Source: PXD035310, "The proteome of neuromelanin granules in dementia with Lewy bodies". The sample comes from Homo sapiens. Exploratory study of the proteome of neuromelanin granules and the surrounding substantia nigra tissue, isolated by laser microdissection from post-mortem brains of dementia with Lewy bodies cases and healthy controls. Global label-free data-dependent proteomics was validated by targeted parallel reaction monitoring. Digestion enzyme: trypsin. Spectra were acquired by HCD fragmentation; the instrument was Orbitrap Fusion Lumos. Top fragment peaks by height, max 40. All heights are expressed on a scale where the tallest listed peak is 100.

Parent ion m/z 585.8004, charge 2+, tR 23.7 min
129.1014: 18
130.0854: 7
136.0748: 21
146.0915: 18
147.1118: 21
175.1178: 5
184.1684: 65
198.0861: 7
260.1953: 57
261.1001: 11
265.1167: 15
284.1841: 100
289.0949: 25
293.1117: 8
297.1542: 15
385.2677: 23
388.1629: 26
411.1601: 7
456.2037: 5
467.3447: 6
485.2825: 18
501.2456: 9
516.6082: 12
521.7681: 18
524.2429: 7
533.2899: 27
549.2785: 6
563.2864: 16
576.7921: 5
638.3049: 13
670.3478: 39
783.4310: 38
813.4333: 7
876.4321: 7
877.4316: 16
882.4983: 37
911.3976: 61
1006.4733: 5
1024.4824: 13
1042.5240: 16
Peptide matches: {"NLMAAHSADLK": "fairly confident, 90%"}
Modified residues: none
Elemental formula: C49H83N15O16S
Calculated monoisotopic mass: 1169.5863 Da
Precursor mass error: -0.0 ppm
Share of listed intensity explained: 35%
Backbone bonds with an ion: 4 of 10
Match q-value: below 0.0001
Species: Homo sapiens
Fragment ions:
y1 +K: 147.11
y2 +L: 260.20
y5 +SAD: 533.29
y6 +H: 670.35
b5: 501.25
b6 +H: 638.30
b9 +SAD: 911.40
b9 2+: 456.20
b10 +L: 1024.48
y1-H2O: 129.10
y1-NH3: 130.09
b10-H2O: 1006.47
p-H2O 2+: 576.79
HSAD internal: 411.16